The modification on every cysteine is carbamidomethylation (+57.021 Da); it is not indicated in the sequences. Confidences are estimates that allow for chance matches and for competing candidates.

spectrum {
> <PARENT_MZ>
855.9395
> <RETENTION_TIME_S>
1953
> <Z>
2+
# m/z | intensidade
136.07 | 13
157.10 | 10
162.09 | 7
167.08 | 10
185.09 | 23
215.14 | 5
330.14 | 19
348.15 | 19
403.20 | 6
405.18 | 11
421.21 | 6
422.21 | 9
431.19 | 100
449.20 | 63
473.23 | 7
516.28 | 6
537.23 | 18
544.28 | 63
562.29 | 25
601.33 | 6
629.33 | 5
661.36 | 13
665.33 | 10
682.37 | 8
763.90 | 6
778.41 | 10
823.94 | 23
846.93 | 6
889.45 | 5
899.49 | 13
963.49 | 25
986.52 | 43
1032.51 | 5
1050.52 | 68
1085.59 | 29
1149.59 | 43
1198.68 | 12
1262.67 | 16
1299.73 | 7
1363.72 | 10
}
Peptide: (+26)-ASYTLVSGQLKDM(ox)QK
Assignment confidence: probable
Other candidates: none
Modified residues: an acetaldehyde adduct on the N-terminus and oxidation on M13 | Precursor mass error: -0.8 ppm | Matched intensity: 97% | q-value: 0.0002 | Neutral mass: 1709.864 Da
Fragment assignments: 136.07 is imm(Y) | 157.10 is a2 | 167.08 is b2-H2O | 185.09 is b2 | 215.14 is internal-TL | 330.14 is b3-H2O | 348.15 is b3 | 405.18 is y3-NH3 | 421.21 is a4 | 422.21 is y3 | 431.19 is b4-H2O | 449.20 is b4 | 473.23 is y4-CH4SO | 537.23 is y4 | 544.28 is b5-H2O | 562.29 is b5 | 601.33 is y5-CH4SO | 661.36 is b6 | 665.33 is y5 | 682.37 is y12^2 | 763.90 is y13^2 | 778.41 is y6 | 823.94 is prec-CH4SO^2 | 846.93 is prec-H2O^2 | 889.45 is y7-NH3 | 899.49 is y8-CH4SO | 963.49 is y8 | 986.52 is y9-CH4SO | 1032.51 is y9-H2O | 1050.52 is y9 | 1085.59 is y10-CH4SO | 1149.59 is y10 | 1198.68 is y11-CH4SO | 1262.67 is y11 | 1299.73 is y12-CH4SO | 1363.72 is y12

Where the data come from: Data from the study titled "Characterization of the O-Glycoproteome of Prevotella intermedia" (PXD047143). The biological material was derived from Prevotella intermedia ATCC 25611 = DSM 20706. The protease here was trypsin. The data come from Orbitrap Fusion Lumos.